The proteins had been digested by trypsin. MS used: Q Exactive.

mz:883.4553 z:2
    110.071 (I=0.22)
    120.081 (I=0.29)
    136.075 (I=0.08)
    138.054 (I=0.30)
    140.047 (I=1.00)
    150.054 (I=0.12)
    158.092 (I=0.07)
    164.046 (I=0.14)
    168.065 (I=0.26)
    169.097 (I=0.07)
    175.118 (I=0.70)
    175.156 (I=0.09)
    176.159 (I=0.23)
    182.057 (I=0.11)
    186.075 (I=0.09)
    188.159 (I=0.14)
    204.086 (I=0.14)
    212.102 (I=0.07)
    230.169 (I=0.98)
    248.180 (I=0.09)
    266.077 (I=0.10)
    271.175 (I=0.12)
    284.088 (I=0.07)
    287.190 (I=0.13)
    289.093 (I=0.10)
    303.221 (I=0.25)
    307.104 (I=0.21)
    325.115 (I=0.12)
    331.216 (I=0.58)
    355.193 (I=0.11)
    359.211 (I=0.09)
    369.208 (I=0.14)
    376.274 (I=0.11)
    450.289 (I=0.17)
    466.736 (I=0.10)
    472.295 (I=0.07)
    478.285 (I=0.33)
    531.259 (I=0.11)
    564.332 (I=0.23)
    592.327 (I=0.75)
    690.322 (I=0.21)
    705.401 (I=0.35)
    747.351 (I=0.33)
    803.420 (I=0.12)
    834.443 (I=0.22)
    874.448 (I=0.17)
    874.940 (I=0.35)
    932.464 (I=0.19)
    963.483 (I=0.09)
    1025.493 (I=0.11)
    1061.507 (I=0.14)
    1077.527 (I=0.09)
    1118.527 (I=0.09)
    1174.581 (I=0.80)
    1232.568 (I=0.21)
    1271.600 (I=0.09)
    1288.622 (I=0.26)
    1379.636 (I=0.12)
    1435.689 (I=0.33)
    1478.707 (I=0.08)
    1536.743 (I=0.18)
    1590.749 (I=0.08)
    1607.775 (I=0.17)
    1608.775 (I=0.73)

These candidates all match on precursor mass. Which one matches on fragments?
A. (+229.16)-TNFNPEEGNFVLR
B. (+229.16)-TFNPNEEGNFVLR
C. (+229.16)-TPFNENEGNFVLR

Best fit: B
b and y ions matched in the spectrum: 15 for A, 18 for B and 12 for C.

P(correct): 99%
Ion assignments: 120.081 is Imm-F, 158.092 is y1-17, 175.118 is y1, 212.102 is internal NP, 230.169 is cleaved tag, 271.175 is y2-17, 303.221 is a1, 331.216 is b1, 450.289 is a2, 478.285 is b2, 564.332 is a3, 592.327 is b3, 705.401 is y6, 803.420 is b5, 834.443 is y7, 874.448 is p-18^2, 874.940 is p-17^2, 932.464 is b6, 963.483 is y8, 1061.507 is b7, 1077.527 is y9, 1118.527 is b8, 1174.581 is y10, 1232.568 is b9, 1271.600 is y11-17, 1288.622 is y11, 1379.636 is b10, 1435.689 is y12, 1478.707 is b11